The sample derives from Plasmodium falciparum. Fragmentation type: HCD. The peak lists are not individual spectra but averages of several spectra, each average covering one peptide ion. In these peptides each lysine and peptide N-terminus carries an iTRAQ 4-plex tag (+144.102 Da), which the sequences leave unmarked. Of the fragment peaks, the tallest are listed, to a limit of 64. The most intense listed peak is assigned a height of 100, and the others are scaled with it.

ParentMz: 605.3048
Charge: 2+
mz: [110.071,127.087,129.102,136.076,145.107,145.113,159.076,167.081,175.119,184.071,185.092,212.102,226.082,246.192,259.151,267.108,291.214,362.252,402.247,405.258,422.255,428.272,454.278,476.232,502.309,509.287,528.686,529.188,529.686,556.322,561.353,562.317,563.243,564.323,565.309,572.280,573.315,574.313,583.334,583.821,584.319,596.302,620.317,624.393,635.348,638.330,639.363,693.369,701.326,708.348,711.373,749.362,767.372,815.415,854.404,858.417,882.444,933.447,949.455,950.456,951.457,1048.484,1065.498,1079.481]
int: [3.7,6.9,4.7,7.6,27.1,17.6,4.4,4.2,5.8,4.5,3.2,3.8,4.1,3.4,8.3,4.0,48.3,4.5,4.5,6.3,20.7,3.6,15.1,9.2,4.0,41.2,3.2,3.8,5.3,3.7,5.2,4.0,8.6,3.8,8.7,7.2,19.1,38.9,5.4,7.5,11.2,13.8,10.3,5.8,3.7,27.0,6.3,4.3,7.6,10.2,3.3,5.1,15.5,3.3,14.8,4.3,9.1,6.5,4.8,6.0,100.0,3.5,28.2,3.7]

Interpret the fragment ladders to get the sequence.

The neutral mass is 1208.595 Da for the 2+ precursor at m/z 605.3048.

y ions read from the C-terminal end; the starting point is water plus a proton (19.018):
y1 291.214: +272.196 = K(+144.10)
y2 422.255: +131.041 = M
y3 509.287: +87.032 = S
y4 638.330: +129.043 = E
y5 767.372: +129.042 = E
y6 854.404: +87.032 = S
y7 951.457: +97.053 = P
MH+ minus the last y ion: 258.15 = N with the terminal +144.10

With a proton (1.007) as the starting point, the b ladder from the N-terminus reads:
b1 259.151: +258.144 = N with the terminal +144.10
b? 572.280: +313.129 = an unread stretch
b? 701.326: +129.046 = E
The last b ion falls 490.27 short of MH+ minus water, which corresponds to an unread stretch

NPSEESMK, calculated mass 1208.595 Da, is the peptide that was matched.

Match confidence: confident
Interpreted peaks: 291.214 y1; 422.255 y2; 509.287 y3; 638.330 y4; 767.372 y5; 854.404 y6; 951.457 y7; 476.232 y7(2+); 259.151 b1; 572.280 b4; 701.326 b5; 620.317 y4-H2O; 749.362 y5-H2O; 933.447 y7-H2O; 596.302 p-H2O(2+); 167.081 int. PS-H2O; 185.092 int. PS; 145.107 whole tag